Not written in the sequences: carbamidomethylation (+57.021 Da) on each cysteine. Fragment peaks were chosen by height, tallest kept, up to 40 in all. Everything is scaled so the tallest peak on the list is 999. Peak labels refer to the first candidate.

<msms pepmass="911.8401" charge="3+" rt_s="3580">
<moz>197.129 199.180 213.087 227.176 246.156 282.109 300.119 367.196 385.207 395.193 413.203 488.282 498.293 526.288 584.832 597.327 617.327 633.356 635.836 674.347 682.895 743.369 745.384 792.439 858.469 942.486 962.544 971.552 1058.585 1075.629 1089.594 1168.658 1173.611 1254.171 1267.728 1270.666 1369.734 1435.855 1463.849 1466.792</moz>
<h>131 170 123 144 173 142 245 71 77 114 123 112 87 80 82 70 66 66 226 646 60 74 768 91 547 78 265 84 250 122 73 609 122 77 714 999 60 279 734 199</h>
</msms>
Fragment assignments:
ion	m/z
internal VP	197.129
a2	199.180
internal PD	213.087
b2	227.176
y2	246.156
internal PDS-H2O	282.109
internal PDS	300.119
internal PDSL	413.203
y4	488.282
internal PDSLL	526.288
b10²⁺	584.832
internal PDSLLA	597.327
y5	617.327
y12²⁺	635.836
y6	674.347
b12²⁺	682.895
y7	745.384
y8	858.469
y9	971.552
y10	1058.585
y20²⁺	1089.594
b10	1168.658
y11	1173.611
y23²⁺	1254.171
b11	1267.728
y12	1270.666
y13	1369.734
a13	1435.855
b13	1463.849
y14	1466.792
Sequences that fit:
  LLESLLERVDVPVPDSLLAGEIEAR	0.99
Modifications: none
Formula: C121H205N31O40
Theoretical neutral mass: 2732.4960 Da
Intensity explained: 89%
Backbone bonds with an ion: 15 of 24
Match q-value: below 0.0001
Protein match: Trigger factor (tig, Q0RPH4)
Protein positions: 286-310
Taxon: Frankia alni
Stretches of unproven order: E3-L5, L6-D10, I22-E23, A24-R25

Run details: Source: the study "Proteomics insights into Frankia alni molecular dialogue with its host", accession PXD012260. The specimen is from Frankia alni ACN14a. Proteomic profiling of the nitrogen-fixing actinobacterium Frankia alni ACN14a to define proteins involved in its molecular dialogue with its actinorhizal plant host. Conditions of this sample: strain: ACN14a. Proteolysis: trypsin. Instrument | Q Exactive.